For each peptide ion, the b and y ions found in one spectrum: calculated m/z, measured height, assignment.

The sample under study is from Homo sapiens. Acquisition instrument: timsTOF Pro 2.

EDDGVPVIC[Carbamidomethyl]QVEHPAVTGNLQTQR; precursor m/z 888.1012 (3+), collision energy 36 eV
360.104	17	b3
417.125	8	b4
516.194	16	b5
532.284	16	y4
661.352	30	y12++
712.315	16	b7
816.432	24	y7
825.399	5	b8
917.480	14	y8
919.452	24	y16++
975.994	18	y17++
1025.529	17	y18++
1066.010	24	b20++
1074.055	100	y19++
1123.589	18	y20++
1184.638	18	y11
1209.613	21	y22++
1321.697	15	y12
1450.740	14	y13

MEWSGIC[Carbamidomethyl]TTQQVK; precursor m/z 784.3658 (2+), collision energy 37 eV
261.090	37	b2
447.170	49	b3
502.298	77	y4
534.202	27	b4
591.223	64	b5
603.346	28	y5
704.394	45	y6
864.424	100	y7
965.386	37	b8
977.508	45	y8
1034.530	30	y9
1121.562	65	y10
1307.641	6	y11

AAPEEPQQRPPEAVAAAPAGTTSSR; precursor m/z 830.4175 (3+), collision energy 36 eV
388.698	66	y8++
450.231	50	y4
498.219	100	b5
665.823	48	b12++
679.337	31	y7
701.341	8	b13++
723.331	42	b7
741.881	58	y16++
750.876	54	b14++
776.390	32	y8
786.394	84	b15++
819.932	27	y17++
821.913	34	b16++
847.427	39	y9
857.431	58	b17++
918.464	21	y10
989.501	31	y11
996.516	45	y20++
1007.490	48	b9
1061.038	46	y21++
1088.569	8	y12
1125.559	55	y22++
1159.607	50	y13
1174.085	46	y23++